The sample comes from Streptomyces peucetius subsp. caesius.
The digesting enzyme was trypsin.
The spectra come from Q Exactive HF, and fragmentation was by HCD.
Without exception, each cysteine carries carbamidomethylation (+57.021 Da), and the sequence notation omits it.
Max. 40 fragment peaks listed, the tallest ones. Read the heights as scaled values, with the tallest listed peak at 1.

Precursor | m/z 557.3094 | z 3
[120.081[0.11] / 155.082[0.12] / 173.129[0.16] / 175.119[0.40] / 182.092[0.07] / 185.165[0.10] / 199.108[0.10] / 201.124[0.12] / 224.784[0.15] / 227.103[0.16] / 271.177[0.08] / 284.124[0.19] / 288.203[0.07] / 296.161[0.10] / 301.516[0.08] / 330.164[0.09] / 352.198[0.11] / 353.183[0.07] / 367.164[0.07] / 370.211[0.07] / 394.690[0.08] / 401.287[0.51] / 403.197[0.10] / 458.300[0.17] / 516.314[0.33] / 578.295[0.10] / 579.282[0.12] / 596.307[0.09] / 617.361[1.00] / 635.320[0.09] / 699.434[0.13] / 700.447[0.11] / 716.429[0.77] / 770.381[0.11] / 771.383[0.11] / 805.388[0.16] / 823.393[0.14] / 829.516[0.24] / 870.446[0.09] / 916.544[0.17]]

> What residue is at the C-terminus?
Arginine (R).

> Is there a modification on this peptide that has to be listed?
No modifications to list.

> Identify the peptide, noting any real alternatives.
QALGPEGTSLVTDILR
Certainty: 99%
Close rivals: none

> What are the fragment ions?
| m/z | ion |
|---|---|
| 155.082 | internal-GP |
| 173.129 | internal-SL-CO |
| 175.119 | y1 |
| 182.092 | b2-H2O |
| 199.108 | internal-PE-CO |
| 201.124 | internal-SL |
| 227.103 | internal-PE |
| 271.177 | y2-NH3 |
| 284.124 | internal-GPE |
| 288.203 | y2 |
| 296.161 | b3-NH3 |
| 330.164 | internal-TDI |
| 352.198 | b4-H2O |
| 353.183 | b4-NH3 |
| 370.211 | b4 |
| 401.287 | y3 |
| 516.314 | y4 |
| 578.295 | b6-H2O |
| 579.282 | b6-NH3 |
| 596.307 | b6 |
| 617.361 | y5 |
| 635.320 | b7-H2O |
| 716.429 | y6 |
| 823.393 | b9-H2O |
| 829.516 | y7 |
| 916.544 | y8 |

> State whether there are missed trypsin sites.
Missed cleavages: none.